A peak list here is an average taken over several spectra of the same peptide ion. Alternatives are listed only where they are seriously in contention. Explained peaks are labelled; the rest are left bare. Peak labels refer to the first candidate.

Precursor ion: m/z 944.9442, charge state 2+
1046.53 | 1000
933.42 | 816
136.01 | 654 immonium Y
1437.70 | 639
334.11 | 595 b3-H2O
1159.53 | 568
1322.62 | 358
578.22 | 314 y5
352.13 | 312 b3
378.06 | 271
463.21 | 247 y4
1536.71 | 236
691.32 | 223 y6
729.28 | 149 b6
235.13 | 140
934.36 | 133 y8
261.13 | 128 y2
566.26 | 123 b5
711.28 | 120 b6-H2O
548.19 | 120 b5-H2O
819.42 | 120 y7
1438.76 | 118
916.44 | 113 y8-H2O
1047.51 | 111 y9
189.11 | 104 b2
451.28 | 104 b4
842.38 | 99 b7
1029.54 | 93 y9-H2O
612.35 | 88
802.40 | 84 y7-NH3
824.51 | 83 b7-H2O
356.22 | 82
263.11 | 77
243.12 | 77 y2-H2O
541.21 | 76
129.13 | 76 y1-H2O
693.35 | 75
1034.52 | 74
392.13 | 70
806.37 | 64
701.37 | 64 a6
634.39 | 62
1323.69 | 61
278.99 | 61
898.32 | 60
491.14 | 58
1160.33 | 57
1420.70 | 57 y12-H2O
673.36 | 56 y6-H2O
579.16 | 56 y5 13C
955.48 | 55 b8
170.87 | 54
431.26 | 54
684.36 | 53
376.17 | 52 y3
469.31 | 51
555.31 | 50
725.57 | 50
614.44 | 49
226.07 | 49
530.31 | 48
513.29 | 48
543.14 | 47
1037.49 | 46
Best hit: STYVDYIIN(deam)QIDSDNK
Certainty: 99%
Modified residues: deamidation on N9 | Chemical formula: C82H125N19O32 | Calculated mass: 1887.8738 Da | Explained intensity: 44%

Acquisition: The analysed material came from Escherichia coli. Fragmented using HCD. Fragments were measured at unit resolution, so match them within 0.5 m/z.